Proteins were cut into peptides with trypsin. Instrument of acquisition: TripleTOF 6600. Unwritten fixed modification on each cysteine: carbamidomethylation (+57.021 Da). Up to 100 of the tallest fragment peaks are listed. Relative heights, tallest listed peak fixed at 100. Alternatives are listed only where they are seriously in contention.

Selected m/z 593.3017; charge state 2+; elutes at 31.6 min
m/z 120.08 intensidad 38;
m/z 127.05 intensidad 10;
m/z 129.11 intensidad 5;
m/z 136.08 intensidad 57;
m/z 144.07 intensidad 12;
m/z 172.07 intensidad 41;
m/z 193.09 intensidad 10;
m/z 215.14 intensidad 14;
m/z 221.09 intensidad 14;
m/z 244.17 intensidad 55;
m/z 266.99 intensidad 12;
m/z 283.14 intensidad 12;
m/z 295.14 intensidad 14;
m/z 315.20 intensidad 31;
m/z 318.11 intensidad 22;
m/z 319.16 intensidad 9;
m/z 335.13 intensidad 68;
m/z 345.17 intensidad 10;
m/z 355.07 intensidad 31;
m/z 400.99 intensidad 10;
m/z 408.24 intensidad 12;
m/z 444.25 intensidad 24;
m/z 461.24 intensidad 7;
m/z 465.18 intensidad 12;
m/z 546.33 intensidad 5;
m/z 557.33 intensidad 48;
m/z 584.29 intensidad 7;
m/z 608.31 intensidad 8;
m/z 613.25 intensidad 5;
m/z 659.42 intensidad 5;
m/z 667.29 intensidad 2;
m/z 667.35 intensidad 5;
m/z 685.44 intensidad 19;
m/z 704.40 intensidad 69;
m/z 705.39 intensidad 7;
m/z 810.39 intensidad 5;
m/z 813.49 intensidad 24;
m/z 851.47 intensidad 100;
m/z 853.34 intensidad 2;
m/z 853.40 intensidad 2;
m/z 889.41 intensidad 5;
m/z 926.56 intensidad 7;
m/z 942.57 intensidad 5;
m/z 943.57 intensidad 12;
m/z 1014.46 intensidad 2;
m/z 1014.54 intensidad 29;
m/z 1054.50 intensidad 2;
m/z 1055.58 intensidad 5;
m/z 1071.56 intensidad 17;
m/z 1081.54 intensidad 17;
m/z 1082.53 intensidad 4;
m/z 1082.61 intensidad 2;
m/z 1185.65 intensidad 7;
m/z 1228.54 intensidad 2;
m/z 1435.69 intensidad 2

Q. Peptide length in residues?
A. 10 residues.

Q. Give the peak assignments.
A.
851.47,y7
704.40,y6
335.13,b3
136.08,Imm-Y
244.17,y2
557.33,y5
172.07,b2
120.08,Imm-F
315.20,y3
1014.54,y8
444.25,y4
318.11,b3-NH3
1071.56,y9
295.14,FF internal
144.07,a2
465.18,b4-NH3
461.24,FIEA internal
584.29,p-H2O^2
853.40,b7-H2O

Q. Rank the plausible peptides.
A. NGYFFIEAPK
Reliability: near certain

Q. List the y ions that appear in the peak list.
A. y2, y3, y4, y5, y6, y7, y8 and y9.

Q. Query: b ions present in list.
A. b2 and b3.

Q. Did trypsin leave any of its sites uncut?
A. It has none.